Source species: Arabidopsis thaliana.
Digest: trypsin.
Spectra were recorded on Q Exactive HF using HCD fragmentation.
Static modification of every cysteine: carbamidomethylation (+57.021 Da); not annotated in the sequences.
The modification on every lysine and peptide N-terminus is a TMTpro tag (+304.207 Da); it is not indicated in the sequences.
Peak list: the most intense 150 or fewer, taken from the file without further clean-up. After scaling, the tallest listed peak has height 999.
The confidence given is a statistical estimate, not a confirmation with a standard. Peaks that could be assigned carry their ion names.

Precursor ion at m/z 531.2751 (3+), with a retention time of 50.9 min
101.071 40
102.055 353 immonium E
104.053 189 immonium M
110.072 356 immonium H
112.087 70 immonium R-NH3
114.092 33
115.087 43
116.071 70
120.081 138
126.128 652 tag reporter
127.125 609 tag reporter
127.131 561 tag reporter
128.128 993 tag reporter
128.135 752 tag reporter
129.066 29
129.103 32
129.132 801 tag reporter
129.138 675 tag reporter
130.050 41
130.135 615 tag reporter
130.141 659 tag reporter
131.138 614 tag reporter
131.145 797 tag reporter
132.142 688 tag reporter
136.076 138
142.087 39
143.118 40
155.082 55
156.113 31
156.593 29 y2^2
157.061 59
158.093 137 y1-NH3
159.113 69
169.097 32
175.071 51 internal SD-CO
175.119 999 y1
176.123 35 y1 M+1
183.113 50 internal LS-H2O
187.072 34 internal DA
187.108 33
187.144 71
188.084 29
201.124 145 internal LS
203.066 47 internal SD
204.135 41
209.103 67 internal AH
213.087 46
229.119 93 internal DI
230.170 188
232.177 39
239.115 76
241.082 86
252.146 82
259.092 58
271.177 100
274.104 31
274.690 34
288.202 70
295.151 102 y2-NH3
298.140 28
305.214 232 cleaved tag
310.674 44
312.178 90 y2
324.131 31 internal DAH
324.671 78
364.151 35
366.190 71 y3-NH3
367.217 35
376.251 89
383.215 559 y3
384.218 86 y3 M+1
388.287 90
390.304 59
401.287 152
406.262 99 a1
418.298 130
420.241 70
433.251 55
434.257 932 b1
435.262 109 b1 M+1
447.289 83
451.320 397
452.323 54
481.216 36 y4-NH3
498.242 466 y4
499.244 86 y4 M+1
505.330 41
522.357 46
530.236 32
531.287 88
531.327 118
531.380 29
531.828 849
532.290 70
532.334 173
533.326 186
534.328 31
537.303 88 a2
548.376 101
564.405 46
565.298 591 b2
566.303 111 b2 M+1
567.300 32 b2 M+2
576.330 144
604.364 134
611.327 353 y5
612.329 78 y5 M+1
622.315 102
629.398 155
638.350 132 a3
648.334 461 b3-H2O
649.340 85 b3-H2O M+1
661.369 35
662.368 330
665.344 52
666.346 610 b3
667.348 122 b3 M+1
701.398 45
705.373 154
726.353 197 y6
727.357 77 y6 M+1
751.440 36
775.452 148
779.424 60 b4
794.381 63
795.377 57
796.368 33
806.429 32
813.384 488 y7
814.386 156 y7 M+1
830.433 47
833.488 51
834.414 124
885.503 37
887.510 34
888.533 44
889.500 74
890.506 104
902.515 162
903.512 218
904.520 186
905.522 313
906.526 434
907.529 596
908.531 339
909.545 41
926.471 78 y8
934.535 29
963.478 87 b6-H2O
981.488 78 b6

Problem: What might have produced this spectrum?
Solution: EMTLSDIDAHR
Posterior probability: 0.99
Other candidates: none found

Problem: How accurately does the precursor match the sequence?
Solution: The theoretical value, m/z 531.2738, yields a relative error of +2.4 ppm.

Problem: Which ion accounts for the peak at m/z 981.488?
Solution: m/z 981.488 is labelled b6, which refers to the first 6 residues (EMTLSD), charge 1+.